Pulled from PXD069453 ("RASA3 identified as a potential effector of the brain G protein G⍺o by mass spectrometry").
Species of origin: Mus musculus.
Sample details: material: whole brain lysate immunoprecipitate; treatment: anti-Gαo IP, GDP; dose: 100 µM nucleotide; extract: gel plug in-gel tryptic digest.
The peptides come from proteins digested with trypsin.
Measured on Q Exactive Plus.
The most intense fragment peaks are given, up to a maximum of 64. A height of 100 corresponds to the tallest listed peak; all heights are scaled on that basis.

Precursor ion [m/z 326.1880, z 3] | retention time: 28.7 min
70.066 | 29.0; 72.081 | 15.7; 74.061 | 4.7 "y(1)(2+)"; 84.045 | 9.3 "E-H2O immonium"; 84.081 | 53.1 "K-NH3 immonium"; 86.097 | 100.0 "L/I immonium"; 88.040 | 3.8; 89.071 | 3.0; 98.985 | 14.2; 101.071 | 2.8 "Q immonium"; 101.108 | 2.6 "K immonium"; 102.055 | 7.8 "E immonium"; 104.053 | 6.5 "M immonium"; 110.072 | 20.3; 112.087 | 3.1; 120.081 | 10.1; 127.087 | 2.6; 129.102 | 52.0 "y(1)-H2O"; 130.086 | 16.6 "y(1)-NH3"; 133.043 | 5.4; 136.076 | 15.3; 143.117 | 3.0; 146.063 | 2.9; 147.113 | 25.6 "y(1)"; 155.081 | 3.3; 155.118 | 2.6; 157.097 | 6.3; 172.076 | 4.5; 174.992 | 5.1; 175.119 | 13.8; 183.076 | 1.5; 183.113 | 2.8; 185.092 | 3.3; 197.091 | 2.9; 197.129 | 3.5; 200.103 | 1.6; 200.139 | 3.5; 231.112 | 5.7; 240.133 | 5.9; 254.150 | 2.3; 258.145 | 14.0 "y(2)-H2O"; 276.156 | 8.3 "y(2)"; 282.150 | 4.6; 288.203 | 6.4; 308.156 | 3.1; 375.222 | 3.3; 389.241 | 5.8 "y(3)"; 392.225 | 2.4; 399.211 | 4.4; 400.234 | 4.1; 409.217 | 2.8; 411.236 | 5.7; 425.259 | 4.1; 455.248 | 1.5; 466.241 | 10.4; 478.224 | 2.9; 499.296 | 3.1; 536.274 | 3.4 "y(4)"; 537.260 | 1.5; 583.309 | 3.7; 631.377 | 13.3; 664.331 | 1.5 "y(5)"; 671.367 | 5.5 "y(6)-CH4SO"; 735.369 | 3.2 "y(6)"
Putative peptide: LKAQM(+15.99)IEK [99%]
Modified residues: oxidation on M5
Precursor error: -0.1 ppm
Intensity explained: 54%
Cleavages seen: 6 of 7
Protein: Spectrin alpha chain, non-erythrocytic 1 (Sptan1, P16546)
Protein positions: 1536-1543
Precursor neutral mass: 975.542 Da
Order taken from the database: L1-K2